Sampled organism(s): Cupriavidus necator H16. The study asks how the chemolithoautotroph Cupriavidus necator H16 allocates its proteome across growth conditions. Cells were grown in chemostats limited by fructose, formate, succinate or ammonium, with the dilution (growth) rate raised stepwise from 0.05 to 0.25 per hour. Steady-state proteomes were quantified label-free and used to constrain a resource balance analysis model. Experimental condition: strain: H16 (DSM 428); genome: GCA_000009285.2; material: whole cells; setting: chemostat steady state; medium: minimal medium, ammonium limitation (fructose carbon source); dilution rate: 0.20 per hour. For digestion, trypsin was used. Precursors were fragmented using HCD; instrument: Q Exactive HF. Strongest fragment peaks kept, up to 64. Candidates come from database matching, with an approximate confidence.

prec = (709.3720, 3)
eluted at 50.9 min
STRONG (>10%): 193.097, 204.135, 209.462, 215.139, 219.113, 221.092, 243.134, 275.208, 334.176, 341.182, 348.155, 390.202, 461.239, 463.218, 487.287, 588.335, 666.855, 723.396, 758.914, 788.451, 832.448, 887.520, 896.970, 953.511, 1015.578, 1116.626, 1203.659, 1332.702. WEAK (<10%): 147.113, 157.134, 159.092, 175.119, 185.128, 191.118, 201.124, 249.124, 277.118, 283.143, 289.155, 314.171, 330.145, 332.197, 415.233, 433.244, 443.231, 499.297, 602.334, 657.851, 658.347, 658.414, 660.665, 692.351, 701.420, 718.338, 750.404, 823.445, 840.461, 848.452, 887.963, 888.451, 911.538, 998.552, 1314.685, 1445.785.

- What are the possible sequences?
  GYLEFAIESTQVSITPDKK, secure

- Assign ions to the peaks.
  {"y1": 147.113, "int(AI-CO)": 157.134, "int(AI)": 185.128, "int(FA-CO)": 191.118, "a2": 193.097, "int(SI)": 201.124, "int(IT)": 215.139, "int(FA)": 219.113, "b2": 221.092, "int(LE)": 243.134, "int(EF-CO)": 249.124, "y2": 275.208, "int(EF)": 277.118, "int(AIE)": 314.171, "int(EFA-H2O)": 330.145, "int(FAI)": 332.197, "b3": 334.176, "int(PDK)": 341.182, "int(EFA)": 348.155, "int(LEF)": 390.202, "int(LEFA)": 461.239, "b4": 463.218, "y4": 487.287, "y5": 588.335, "y11^2": 602.334, "y12-H2O^2": 657.851, "y12-NH3^2": 658.347, "y12^2": 666.855, "y6": 701.420, "y13^2": 723.396, "y14-NH3^2": 750.404, "y14^2": 758.914, "y7": 788.451, "y15-H2O^2": 823.445, "y15^2": 832.448, "y8": 887.520, "y16-H2O^2": 887.963, "y16-NH3^2": 888.451, "y16^2": 896.970, "y17^2": 953.511, "y9-NH3": 998.552, "y9": 1015.578, "y10": 1116.626, "y11": 1203.659, "y12-H2O": 1314.685, "y12": 1332.702, "y13": 1445.785}

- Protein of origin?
  Outer membrane protein assembly factor BamA (bamA, Q0KA24), residues 272 to 290.